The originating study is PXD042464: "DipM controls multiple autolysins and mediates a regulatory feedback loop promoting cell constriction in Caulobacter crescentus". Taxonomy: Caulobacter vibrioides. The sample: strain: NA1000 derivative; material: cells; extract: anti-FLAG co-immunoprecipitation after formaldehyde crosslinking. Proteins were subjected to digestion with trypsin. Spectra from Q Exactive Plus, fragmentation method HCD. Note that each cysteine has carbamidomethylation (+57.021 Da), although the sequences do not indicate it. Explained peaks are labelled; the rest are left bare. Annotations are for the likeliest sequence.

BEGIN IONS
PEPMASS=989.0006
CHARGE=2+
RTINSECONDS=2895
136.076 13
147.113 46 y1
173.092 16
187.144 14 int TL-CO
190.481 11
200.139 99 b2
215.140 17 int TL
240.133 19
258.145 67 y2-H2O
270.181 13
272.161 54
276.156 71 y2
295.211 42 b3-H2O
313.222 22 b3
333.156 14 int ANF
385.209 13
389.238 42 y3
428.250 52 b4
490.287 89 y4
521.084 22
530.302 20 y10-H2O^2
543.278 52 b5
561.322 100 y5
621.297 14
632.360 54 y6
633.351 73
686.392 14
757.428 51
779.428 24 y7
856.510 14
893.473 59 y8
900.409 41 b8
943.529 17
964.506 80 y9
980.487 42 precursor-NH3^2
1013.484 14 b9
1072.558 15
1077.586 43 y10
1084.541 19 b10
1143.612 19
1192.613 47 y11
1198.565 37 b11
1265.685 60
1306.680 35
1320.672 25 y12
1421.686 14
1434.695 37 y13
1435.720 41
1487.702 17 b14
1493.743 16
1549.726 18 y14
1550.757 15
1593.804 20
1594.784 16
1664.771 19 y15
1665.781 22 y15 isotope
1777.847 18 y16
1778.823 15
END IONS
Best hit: AKLDDNQDLANFAATLEK (99%)
Molecular formula: C85H137N23O31 | Calculated mass: 1975.9851 Da | Error: +0.8 ppm | Intensity explained: 69% | Source protein: Isocitrate dehydrogenase [NADP] (CCNA_02607, A0A0H3C9I5) | Organism: Caulobacter vibrioides
Probably mixed in: TAVLTADYAESVAGVQINR (2+), giving b2 (173.092), b3 (272.161), y6 (686.392), y7 (757.428), y9 (943.529), y11 (1143.612)